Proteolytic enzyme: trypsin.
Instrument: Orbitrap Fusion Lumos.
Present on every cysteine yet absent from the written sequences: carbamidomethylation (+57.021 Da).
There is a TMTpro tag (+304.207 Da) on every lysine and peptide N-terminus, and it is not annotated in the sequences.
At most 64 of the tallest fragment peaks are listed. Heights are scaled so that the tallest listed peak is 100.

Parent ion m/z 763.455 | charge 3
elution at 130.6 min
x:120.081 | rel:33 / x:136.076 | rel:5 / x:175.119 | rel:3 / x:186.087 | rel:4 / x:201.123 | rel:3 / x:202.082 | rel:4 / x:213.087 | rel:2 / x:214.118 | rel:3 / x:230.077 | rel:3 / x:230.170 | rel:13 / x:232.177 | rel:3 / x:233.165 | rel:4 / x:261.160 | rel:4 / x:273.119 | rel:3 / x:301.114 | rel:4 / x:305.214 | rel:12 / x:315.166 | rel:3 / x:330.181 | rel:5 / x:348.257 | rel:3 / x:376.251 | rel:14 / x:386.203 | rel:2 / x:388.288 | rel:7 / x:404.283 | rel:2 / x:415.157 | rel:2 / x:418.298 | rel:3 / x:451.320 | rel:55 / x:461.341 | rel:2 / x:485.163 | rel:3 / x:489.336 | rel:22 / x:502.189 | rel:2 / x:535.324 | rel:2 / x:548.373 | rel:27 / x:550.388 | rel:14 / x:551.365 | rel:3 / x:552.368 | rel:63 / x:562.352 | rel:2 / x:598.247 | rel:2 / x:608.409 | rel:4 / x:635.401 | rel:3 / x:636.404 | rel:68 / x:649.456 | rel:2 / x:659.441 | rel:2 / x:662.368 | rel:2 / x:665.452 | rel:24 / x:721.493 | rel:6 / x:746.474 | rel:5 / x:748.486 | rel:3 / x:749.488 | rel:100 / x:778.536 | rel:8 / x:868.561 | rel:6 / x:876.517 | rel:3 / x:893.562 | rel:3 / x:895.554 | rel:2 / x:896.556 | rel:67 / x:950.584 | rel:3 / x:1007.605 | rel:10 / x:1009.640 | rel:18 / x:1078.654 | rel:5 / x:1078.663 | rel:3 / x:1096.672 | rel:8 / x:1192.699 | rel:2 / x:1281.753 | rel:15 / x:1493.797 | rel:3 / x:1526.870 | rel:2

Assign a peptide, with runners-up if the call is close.
AIFIFLSNAGGDLITK
Est. probability: 0.99
Runners-up: n/a

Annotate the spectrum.
y1 +K	451.320
y2 +T	552.368
y3 +I	665.452
y4 +L	778.536
y5 +D	893.562
y6 +G	950.584
y7 +G	1007.605
b1 +A	376.251
b2 +I	489.336
b3 +F	636.404
b4 +I	749.488
b5 +F	896.556
b6 +L	1009.640
b7 +S	1096.672
b9 +NA	1281.753
b7-H2O	1078.663
b12-NH3	1493.797
a1	348.257
a2	461.341
a3	608.409
a4	721.493
a5	868.561
NA internal	186.087
LS internal	201.123
SN internal	202.082
GGD internal	230.077
IF-CO internal	233.165
IF internal	261.160
SNA internal	273.119
AGGD internal	301.114
LSN internal	315.166
LSNA internal	386.203
Imm-F	120.081
tag ion	305.214